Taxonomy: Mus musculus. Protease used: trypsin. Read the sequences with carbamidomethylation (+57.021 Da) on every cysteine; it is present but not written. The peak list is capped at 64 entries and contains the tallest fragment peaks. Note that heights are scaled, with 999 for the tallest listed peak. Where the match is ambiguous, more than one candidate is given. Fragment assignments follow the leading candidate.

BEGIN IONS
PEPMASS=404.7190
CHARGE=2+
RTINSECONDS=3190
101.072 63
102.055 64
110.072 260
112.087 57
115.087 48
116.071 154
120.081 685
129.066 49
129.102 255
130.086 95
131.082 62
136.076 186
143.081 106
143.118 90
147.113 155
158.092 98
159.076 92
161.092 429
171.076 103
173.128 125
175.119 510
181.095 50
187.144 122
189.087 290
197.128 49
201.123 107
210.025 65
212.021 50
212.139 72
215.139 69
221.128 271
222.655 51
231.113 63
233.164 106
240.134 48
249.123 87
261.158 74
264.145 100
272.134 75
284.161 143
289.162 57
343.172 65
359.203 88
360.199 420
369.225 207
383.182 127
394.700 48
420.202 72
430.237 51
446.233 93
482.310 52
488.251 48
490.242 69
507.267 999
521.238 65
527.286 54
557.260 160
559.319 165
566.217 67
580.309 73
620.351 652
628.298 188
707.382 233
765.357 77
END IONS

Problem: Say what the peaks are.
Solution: y1 +R 175.12, y2 +N 289.16, y3 +A 360.20, y4 +F 507.27, y5 +L 620.35, y6 +S 707.38, b2 +TS 189.09, y1-17 158.09, y2-17 272.13, y3-17 343.17, y4-17 490.24, b2-18 171.08, b3-18 284.16, a2 161.09, internal-SL-28 173.13, internal-SL 201.12, internal-LF-28 233.16, internal-LF 261.16, imm(R-17) 112.09, imm(F) 120.08

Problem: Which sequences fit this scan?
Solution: TSLFANR
Chance of being right: 0.99